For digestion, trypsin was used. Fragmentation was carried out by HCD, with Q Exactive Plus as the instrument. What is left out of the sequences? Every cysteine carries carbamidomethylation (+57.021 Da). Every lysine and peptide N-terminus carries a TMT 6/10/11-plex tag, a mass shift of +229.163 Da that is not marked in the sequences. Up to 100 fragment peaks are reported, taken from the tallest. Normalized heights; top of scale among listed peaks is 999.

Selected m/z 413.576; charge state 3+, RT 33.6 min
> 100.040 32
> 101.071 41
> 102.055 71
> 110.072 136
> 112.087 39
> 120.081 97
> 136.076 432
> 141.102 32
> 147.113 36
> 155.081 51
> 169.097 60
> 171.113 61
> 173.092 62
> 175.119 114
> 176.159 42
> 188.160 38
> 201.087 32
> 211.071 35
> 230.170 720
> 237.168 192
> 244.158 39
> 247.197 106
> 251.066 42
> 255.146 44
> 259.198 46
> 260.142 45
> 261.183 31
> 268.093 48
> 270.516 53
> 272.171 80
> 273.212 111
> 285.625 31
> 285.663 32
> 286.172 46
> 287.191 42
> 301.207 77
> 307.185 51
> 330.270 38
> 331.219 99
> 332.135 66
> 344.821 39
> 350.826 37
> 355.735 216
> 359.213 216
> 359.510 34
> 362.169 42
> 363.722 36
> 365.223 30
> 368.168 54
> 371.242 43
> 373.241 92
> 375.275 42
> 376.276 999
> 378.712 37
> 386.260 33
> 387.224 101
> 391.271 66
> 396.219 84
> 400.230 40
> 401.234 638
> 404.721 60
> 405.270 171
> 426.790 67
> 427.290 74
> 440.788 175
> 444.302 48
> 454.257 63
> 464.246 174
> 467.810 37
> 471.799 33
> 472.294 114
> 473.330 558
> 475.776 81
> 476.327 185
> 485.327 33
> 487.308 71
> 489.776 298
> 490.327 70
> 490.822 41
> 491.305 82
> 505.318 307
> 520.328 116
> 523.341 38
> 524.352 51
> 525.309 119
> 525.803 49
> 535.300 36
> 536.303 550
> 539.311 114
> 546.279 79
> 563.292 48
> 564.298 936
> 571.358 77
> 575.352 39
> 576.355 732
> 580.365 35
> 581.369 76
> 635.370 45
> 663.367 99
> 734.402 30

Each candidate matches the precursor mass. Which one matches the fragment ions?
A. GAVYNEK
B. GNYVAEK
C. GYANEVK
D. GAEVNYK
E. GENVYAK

B fits best. Ion types: b and y; matched: 4 for A, 8 for B, 2 for C, 2 for D and 2 for E.

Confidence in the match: very strong
Identified fragments: 376.276: y1, 505.318: y2, 576.355: y3, 287.191: b1, 401.234: b2, 564.298: b3, 663.367: b4, 734.402: b5, 487.308: y2-H2O, 244.158: y2-H2O++, 259.198: a1, 373.241: a2, 536.303: a3, 635.370: a4, 171.113: int VA, 173.092: int AE-CO, 201.087: int AE, 102.055: imm(E), 136.076: imm(Y), 230.170: cleaved tag